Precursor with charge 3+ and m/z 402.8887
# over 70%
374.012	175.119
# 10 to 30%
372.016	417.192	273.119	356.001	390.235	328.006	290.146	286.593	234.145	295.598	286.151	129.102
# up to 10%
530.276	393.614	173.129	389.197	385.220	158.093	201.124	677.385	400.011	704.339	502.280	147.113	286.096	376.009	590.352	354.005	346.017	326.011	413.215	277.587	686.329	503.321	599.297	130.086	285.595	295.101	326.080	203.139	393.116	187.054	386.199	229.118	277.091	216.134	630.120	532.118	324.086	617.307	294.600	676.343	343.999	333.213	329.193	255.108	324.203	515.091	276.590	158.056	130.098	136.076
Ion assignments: [(147.11, "y1 +K"), (234.15, "y2 +S"), (333.21, "y3 +V"), (390.24, "y4 +G"), (503.32, "y5 +L"), (590.35, "y6 +S"), (677.39, "y7 +S"), (286.15, "b2 +RE"), (417.19, "b3 +M"), (530.28, "b4 +I"), (617.31, "b5 +S"), (704.34, "b6 +S"), (129.10, "y1-H2O"), (130.09, "y1-NH3"), (216.13, "y2-H2O"), (599.30, "b5-H2O"), (686.33, "b6-H2O"), (389.20, "a3"), (502.28, "a4"), (676.34, "a6")]
Likeliest peptide: REMISSLGVSK 99%
Mods: none
Molecular formula: C50H91N15O17S
Calculated mass: 1205.6438 Da
Error: +0.4 ppm
Matched intensity: 24%
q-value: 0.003
Protein's organism: Homo sapiens
Precursor neutral mass: 1205.644 Da
Specificity: one end was not made by the enzyme

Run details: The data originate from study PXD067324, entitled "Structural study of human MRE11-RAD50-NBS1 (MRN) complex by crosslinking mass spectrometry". Organism: Homo sapiens. Sample details: material: purified recombinant MRN complex with ATM and DNA; strain: Expi293F (expression host); treatment: BS3 crosslinking with 80 bp dsDNA, ATP and ATM; extract: in-gel trypsin digest. enzyme=trypsin. Analysis was carried out on Orbitrap Exploris 480. Multiply charged fragments may be listed at their singly charged m/z, since the data were charge-deconvoluted.